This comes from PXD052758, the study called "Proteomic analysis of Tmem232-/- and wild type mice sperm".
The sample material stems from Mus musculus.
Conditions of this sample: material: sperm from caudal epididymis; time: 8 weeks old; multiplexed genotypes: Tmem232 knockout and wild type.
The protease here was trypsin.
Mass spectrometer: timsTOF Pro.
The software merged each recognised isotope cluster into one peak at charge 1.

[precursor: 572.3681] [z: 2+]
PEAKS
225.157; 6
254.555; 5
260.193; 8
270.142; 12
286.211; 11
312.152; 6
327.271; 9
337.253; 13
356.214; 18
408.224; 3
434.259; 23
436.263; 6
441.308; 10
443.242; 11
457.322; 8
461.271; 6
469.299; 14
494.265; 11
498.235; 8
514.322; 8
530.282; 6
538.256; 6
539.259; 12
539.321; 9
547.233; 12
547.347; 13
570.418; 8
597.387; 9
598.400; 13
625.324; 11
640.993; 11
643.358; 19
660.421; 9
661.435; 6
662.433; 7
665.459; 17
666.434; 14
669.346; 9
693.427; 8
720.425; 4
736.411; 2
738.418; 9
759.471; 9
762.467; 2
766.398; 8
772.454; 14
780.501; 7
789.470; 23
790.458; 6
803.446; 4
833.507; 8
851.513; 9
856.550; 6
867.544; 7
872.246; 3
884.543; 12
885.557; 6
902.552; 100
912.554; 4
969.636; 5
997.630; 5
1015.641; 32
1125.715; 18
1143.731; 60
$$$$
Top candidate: KILEIISSLK
Conf.: 0.99
Formula: C53H98N12O15
Calculated monoisotopic mass: 1142.7275 Da
Bond coverage: 8 of 9
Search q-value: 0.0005
From protein: Beta-hexosaminidase subunit beta (Hexb, P20060)
Protein positions: 369-378
Stretches of unproven order: none
What each peak is: y2 at 260.193; y4 at 434.259; y5 at 547.347; y6 at 660.421; y7 at 789.470; y8 at 902.552; y9 at 1015.641; b5 at 597.387; b8 at 884.543; b9 at 997.630; y7-NH3 at 772.454; b2-NH3 at 225.157; b3-H2O at 337.253; b7-NH3 at 780.501; a3 at 327.271; a8 at 856.550; a9 at 969.636; prec at 1143.731; internal-ILEI at 469.299